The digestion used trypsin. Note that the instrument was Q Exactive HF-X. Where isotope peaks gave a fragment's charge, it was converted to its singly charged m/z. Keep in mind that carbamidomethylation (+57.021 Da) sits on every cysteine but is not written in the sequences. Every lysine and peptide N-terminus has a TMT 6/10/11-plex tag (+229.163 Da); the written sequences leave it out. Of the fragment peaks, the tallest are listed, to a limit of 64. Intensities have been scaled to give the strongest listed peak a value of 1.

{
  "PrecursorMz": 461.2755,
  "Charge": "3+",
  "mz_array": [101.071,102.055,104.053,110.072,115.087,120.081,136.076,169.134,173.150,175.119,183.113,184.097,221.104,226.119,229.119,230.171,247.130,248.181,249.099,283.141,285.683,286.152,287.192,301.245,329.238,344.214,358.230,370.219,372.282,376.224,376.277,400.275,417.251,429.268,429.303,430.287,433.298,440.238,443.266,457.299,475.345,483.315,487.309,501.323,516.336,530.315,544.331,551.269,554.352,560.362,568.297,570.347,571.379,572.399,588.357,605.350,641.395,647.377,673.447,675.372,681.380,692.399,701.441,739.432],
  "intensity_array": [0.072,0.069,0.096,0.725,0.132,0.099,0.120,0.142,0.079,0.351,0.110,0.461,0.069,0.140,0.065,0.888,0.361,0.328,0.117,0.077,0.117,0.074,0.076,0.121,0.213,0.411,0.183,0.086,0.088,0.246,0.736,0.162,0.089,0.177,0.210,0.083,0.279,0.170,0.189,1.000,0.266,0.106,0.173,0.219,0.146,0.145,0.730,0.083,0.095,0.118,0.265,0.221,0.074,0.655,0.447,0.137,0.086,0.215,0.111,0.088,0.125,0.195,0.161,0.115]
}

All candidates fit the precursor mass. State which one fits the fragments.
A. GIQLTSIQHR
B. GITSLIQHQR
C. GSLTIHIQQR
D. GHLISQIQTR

B
Matching b and y ions: 4 for A, 9 for B, 7 for C and 2 for D.

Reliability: very high, 99%
Fragment matches: imm(Q) = 101.071, imm(H) = 110.072, y1 = 175.119, cleaved tag = 230.171, y2-NH3 = 286.152, b1 = 287.192, a2 = 372.282, b2 = 400.275, y3 = 440.238, b3-H2O = 483.315, b3 = 501.323, y4-NH3 = 551.269, a4 = 560.362, y4 = 568.297, b4-H2O = 570.347, b4 = 588.357, a5 = 673.447, y5 = 681.380, b5 = 701.441